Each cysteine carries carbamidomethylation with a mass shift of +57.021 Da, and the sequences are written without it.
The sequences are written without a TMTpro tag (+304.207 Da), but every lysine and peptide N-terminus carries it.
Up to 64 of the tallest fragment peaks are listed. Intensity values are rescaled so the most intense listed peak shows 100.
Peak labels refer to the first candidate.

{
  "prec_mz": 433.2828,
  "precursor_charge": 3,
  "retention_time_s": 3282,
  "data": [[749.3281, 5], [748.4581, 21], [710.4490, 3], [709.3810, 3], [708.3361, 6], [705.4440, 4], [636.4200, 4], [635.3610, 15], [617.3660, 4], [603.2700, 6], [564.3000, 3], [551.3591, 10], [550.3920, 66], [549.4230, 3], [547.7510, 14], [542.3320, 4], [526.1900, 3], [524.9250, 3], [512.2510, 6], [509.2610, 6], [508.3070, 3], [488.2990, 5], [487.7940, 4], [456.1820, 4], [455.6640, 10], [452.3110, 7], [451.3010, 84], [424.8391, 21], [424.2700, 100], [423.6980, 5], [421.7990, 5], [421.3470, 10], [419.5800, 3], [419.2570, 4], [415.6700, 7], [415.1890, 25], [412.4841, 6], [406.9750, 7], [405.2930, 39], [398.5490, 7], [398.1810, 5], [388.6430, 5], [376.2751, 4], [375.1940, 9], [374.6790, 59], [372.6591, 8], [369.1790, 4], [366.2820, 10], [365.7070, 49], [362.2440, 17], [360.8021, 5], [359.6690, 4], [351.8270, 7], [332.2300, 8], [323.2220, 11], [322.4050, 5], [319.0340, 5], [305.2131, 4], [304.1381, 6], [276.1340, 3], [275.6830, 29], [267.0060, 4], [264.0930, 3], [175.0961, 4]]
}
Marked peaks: 550.3920: y_2 | 332.2300: y_3^2+ | 635.3610: b_4 | 748.4581: b_5 | 617.3660: b_4-H2O | 305.2131: whole tag
Putative peptide: TAGTIVK
How sure: very likely, 90%
Chemical formula: C46[13C]14H106N10[15N]4O16
Calculated mass: 1296.8262 Da
Error: +0.3 ppm
Share of listed intensity explained: 15%
Backbone bonds with an ion: 2 of 6
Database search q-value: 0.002
Source protein: Electron transfer flavoprotein subunit beta (KY5_0897c, A0A291Q352)
Observed mass: 1296.827 Da
Stretches of unproven order: T1-T4, V6-K7

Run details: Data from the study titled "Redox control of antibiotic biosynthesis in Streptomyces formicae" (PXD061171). Biological source: Streptomyces formicae. Recorded for this sample: material: whole-cell biomass; medium: SFM agar; time: 5 days growth. Peptides were produced with trypsin as the protease. MS2 spectra: CID, acquired on Orbitrap Eclipse.